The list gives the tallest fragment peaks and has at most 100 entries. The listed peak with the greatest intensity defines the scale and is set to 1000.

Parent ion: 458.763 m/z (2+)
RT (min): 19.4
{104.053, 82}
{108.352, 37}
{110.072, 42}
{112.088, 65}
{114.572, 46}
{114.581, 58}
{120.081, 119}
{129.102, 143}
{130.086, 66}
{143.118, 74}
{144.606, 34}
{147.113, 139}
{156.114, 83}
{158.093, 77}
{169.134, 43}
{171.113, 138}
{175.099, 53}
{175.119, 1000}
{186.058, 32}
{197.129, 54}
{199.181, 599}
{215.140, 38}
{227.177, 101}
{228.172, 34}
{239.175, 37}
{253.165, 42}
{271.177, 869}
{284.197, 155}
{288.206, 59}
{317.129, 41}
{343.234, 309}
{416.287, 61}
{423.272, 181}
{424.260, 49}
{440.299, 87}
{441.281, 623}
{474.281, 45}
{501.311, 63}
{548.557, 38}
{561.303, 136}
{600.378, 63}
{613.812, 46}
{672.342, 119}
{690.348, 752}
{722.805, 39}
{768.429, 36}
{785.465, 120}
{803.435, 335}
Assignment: IIESMPVK
Posterior probability: 99%
PTMs: none; Share of listed intensity explained: 38%; Bonds covered: 6 of 7; Observed mass: 915.511 Da; Order not fixed by the main ion series: P6-V7
Fragment annotation: 104.053 [Imm-M], 129.102 [y1-H2O], 130.086 [y1-NH3], 147.113 [y1], 199.181 [a2], 227.177 [b2], 228.172 [y2-H2O], 343.234 [y3], 474.281 [y4], 561.303 [y5], 672.342 [y6-H2O], 690.348 [y6], 803.435 [y7]

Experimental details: Species listed for the study: Cellulophaga lytica and Pseudosulfitobacter pseudonitzschiae. Conditions of this sample: material: cells from agar colonies; medium: RMAR agar (1.2% agar). Cleaved with trypsin. Instrument and fragmentation method: Orbitrap Exploris 480, HCD.